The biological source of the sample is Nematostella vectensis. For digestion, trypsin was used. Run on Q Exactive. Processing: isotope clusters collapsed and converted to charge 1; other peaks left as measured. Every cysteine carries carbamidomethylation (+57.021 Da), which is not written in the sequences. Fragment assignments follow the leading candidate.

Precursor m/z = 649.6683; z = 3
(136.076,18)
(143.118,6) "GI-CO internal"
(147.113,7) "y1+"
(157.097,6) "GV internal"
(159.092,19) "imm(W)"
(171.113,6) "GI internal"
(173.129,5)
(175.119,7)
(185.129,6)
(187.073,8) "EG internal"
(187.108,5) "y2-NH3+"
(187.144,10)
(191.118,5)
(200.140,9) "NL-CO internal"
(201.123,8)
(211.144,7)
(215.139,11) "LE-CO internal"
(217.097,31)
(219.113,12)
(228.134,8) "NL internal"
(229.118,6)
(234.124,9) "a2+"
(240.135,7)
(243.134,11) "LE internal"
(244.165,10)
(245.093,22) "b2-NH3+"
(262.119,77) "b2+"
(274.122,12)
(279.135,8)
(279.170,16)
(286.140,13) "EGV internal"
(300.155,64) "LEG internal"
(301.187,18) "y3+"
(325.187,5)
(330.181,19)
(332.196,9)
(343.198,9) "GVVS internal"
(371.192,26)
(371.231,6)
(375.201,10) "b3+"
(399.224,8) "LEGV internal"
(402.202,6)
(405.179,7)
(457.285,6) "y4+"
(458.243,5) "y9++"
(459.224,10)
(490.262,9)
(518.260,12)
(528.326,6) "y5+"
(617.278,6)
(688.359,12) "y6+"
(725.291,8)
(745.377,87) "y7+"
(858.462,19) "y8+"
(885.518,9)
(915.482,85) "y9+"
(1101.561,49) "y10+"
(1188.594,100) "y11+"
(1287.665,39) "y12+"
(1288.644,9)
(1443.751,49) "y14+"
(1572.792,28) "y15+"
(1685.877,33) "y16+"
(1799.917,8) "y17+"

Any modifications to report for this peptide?
No modifications to list.

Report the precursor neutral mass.
1945.983 Da; that is (m/z − 1.00728) times 3.

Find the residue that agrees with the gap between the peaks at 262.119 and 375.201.
Observed difference: 113.082. Matching residue: leucine or isoleucine (L/I). Residue mass: 113.084.

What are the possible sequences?
FNLEGVVSWGIGCARPGK
How sure: 0.99

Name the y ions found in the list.
y1, y3, y4, y5, y6, y7, y8, y9, y10, y11, y12, y14, y15, y16 and y17.

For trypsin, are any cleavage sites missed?
It has none.

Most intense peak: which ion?
The ion at m/z 1188.594 is y11+, corresponding to the last 11 residues (SWGIGCARPGK), charge 1+.

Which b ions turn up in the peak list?
b2 and b3.